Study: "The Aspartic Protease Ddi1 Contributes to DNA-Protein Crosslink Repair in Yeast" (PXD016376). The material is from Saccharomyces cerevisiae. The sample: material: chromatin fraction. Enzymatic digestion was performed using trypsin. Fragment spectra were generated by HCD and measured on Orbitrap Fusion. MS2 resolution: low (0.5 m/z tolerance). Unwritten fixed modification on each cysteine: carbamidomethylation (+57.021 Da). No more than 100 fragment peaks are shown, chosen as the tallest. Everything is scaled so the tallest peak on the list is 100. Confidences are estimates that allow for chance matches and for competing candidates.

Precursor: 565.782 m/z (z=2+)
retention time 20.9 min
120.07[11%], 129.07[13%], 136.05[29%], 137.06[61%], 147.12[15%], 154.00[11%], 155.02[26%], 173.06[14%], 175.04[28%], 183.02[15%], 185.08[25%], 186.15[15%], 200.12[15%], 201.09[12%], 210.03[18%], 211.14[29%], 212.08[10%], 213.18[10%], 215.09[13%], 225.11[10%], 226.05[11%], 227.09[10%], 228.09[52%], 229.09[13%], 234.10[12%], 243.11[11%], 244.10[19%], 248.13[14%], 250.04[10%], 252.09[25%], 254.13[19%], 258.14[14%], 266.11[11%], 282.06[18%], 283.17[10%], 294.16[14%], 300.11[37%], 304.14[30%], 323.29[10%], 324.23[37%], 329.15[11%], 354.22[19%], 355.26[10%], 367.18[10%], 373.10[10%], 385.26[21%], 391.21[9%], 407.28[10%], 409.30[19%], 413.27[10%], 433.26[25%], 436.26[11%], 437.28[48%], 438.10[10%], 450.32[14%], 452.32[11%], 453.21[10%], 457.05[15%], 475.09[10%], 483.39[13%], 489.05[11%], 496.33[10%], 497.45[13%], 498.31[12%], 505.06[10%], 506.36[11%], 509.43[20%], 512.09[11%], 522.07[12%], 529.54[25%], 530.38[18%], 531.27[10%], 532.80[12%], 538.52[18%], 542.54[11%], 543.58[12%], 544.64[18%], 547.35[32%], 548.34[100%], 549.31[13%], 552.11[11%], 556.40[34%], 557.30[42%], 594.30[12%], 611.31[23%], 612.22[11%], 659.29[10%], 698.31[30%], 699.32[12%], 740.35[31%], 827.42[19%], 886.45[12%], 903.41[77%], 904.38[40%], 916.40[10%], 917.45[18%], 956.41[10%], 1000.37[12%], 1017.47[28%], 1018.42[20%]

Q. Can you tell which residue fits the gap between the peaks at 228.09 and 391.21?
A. Spacing 163.12 -> tyrosine (Y), residue mass 163.06.

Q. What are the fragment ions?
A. 155.02: y(1) | 283.17: y(2) | 354.22: y(3) | 483.39: y(4) | 611.31: y(5) | 740.35: y(6) | 903.41: y(7) | 452.32: y(7)(2+) | 1017.47: y(8) | 228.09: b(2) | 391.21: b(3) | 137.06: y(1)-H2O | 266.11: y(2)-NH3 | 594.30: y(5)-NH3 | 210.03: b(2)-H2O | 211.14: b(2)-NH3 | 373.10: b(3)-H2O | 200.12: a(2) | 556.40: p-H2O(2+) | 136.05: Imm-Y | 612.22: y(5) M+1 | 904.38: y(7) M+1 | 1018.42: y(8) M+1

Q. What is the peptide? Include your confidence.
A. INYEQEAQK[Label:13C(6)15N(2)] [99%]

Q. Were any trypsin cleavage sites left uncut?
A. The peptide contains none.

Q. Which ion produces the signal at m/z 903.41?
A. It is y(7) at m/z 903.41: the last 7 residues (YEQEAQK), charge 1+.

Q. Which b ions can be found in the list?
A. b2 and b3.